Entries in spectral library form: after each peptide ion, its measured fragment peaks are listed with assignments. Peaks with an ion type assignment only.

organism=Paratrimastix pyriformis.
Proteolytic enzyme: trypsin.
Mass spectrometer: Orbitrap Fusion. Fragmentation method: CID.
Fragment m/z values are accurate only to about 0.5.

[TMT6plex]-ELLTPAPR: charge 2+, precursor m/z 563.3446
175.21 / 6 (y1)
272.19 / 6 (y2)
331.31 / 12 (a1)
359.27 / 34 (b1)
423.26 / 7 (y4-NH3)
440.26 / 26 (y4)
444.31 / 6 (a2)
472.33 / 30 (b2)
473.31 / 2 (b2 isotope)
523.28 / 6 (y5-H2O)
541.32 / 100 (y5)
542.31 / 14 (y5 isotope)
554.31 / 53 (p-H2O^2)
557.31 / 4 (a3)
585.38 / 29 (b3)
654.46 / 27 (y6)
668.40 / 10 (b4-H2O)
686.44 / 53 (b4)
687.46 / 2 (b4 isotope)
765.47 / 3 (b5-H2O)
767.44 / 42 (y7)
768.42 / 3 (y7 isotope)
836.61 / 2 (b6-H2O)
854.52 / 70 (b6)
855.67 / 4 (b6 isotope)
951.58 / 3 (b7)
Conf.: 0.99

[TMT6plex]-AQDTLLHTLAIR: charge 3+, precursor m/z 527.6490
175.14 / 2 (y1)
346.77 / 13 (y9^3 or y6-H2O^2)
355.88 / 23 (y6^2)
359.29 / 5 (y3)
412.45 / 9 (y7^2)
468.95 / 2 (y8^2)
472.31 / 12 (y4)
504.98 / 24 (b7^2)
519.42 / 53 (y9^2)
521.87 / 100 (p-H2O^3)
544.32 / 23 (b3)
545.25 / 4 (b3 isotope)
555.43 / 11 (b8^2)
573.38 / 29 (y5)
574.38 / 8 (y5 isotope)
612.02 / 3 (b9^2)
645.32 / 8 (b4)
646.25 / 3 (b4 isotope)
647.63 / 11 (b10^2)
692.41 / 3 (y6-H2O)
710.32 / 23 (y6)
711.38 / 10 (y6 isotope)
758.46 / 23 (b5)
759.42 / 8 (b5 isotope)
823.43 / 5 (y7)
824.34 / 2 (y7 isotope)
871.55 / 21 (b6)
872.64 / 9 (b6 isotope)
Conf.: 0.99

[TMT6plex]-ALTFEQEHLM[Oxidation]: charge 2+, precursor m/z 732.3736
279.21 / 4 (y2)
301.23 / 5 (b1)
396.19 / 2 (b2-H2O)
414.23 / 5 (b2)
416.23 / 8 (y3)
515.54 / 4 (b3)
593.28 / 100 (b8^2)
649.85 / 78 (b9^2)
662.37 / 3 (b4)
673.22 / 4 (y5)
723.45 / 35 (p-H2O^2)
791.37 / 12 (b5)
802.45 / 2 (y6)
919.61 / 12 (b6)
1020.65 / 5 (a7)
1048.68 / 44 (b7)
1050.42 / 4 (y8)
1163.63 / 3 (y9)
1185.69 / 9 (b8)
Conf.: 0.99

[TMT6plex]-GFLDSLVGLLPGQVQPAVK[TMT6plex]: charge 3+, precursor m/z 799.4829
322.21 / 20 (y4^2)
376.34 / 72 (y1)
566.60 / 72 (b9^2)
576.94 / 100 (y9^2)
622.78 / 35 (b10^2)
633.38 / 25 (y10^2)
754.46 / 19 (y5-NH3)
768.15 / 27 (y13^2)
771.48 / 63 (y5)
772.51 / 26 (y5 isotope)
961.68 / 21 (b7 or b17^2)
1011.21 / 27 (b18^2)
1018.72 / 29 (b8)
1131.70 / 51 (b9)
1152.73 / 60 (y9)
Conf.: 0.99

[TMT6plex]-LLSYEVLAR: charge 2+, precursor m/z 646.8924
229.25 / 6 (y2-NH3)
315.34 / 8 (a1)
342.25 / 4 (y3-NH3)
343.25 / 16 (b1)
359.33 / 62 (y3)
360.25 / 4 (y3 isotope)
456.37 / 10 (b2)
457.24 / 2 (b2 isotope)
543.39 / 8 (b3)
637.90 / 15 (p-H2O^2)
706.43 / 10 (b4)
750.50 / 4 (y6)
819.42 / 9 (y7-H2O)
837.48 / 17 (y7)
934.56 / 100 (b6)
950.67 / 35 (y8)
1047.60 / 8 (b7)
1118.70 / 13 (b8)
1119.71 / 3 (b8 isotope)
Conf.: 0.99